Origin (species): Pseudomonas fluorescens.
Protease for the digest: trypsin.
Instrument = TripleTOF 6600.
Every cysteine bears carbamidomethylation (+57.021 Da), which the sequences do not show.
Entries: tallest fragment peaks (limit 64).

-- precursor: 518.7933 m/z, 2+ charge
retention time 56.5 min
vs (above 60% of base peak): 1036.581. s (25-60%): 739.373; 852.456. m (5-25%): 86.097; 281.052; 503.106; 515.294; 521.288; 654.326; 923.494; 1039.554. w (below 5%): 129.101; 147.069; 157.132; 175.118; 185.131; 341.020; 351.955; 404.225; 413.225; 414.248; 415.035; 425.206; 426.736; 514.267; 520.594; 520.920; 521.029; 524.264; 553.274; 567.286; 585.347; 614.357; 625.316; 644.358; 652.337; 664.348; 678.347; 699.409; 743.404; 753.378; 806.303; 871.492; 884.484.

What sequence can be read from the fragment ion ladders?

Precursor m/z 518.7933, charge 2+, neutral mass 1035.572 Da.

The y-ion series, read from the C-terminus, with a start of 19.018 (water plus a proton):
y1 175.118: +156.100 = R
y 553.274: +378.156 = a gap that this step does not resolve
y 652.337: +99.063 = V
y 739.373: +87.036 = S
y 852.456: +113.083 = L/I
y 923.494: +71.038 = A
Gap between the last y ion and the whole peptide (MH+): 113.09 = L/I

The b ladder begins at 1.007 (a proton) and is read from the N-terminus:
b2 185.131: +184.124 = a gap consistent with A + L/I
b 699.409: +514.278 = a gap that this step does not resolve
Taking water and the last b ion from MH+ leaves 319.16 = a gap consistent with R + Y

b 699.409 plus y 553.274 differs from the neutral mass plus two protons by 215.10 = a gap consistent with N + T, or Q + S
b 699.409 plus y 175.118 differs from the neutral mass plus two protons by 163.06 = Y

Result: LALSV[215.10]YR, incomplete where a mass is shown. L is written for L/I.

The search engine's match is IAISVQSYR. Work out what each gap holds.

The gap of 215.10 is QS, calculated 215.091.
The whole peptide comes to 1035.571 Da, against 1035.572 measured.

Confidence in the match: very high
Annotation: immonium L/I (86.097), a2 (157.132), y1 (175.118), b2 (185.131), y7(2+) (426.736), y4 (553.274), y5 (652.337), b7 (699.409), y6 (739.373), y7 (852.456), y8 (923.494), precursor (1036.581)